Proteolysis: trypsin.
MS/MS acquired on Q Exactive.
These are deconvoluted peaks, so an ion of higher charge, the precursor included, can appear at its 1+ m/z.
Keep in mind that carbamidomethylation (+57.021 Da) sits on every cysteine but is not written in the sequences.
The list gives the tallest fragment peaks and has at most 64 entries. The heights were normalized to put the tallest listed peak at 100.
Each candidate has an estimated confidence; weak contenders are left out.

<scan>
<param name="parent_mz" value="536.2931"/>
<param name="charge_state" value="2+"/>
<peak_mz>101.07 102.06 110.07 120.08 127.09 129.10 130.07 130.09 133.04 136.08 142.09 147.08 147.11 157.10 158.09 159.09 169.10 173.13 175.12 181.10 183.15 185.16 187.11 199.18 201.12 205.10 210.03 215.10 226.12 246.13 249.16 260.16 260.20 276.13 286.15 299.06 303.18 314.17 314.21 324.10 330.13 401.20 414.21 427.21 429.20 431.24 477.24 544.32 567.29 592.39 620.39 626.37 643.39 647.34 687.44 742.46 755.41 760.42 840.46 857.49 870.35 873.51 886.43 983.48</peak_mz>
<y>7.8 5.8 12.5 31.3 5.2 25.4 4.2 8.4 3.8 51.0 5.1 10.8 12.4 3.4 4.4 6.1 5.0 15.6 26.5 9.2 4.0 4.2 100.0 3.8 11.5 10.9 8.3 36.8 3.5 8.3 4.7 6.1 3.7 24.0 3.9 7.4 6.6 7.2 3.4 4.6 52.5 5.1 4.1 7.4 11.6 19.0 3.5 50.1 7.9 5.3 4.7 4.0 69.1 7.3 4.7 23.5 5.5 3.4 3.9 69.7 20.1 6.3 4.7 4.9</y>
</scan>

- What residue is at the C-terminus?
  The residue is arginine (R).

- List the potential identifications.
  DVDVVLQQR - confident

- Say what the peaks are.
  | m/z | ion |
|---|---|
| 187.11 | a(2) |
| 857.49 | y(7) |
| 643.39 | y(5) |
| 330.13 | b(3) |
| 544.32 | y(4) |
| 215.10 | b(2) |
| 175.12 | y(1) |
| 742.46 | y(6) |
| 431.24 | y(3) |
| 429.20 | b(4) |
| 101.07 | imm. Q |
| 314.17 | int. VDV |
| 303.18 | y(2) |
| 401.20 | a(4) |
| 158.09 | y(1)-17 |
| 414.21 | y(3)-17 |
| 626.37 | y(5)-17 |
| 840.46 | y(7)-17 |
| 286.15 | y(2)-17 |

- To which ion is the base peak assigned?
  m/z 187.11 represents a(2), namely the first 2 residues (DV), charge 1+, minus CO.

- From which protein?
  Nuclear migration protein nudC (Tb07.5F10.150, Q57UQ9), residues 163 to 171.

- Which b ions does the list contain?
  b2, b3 and b4.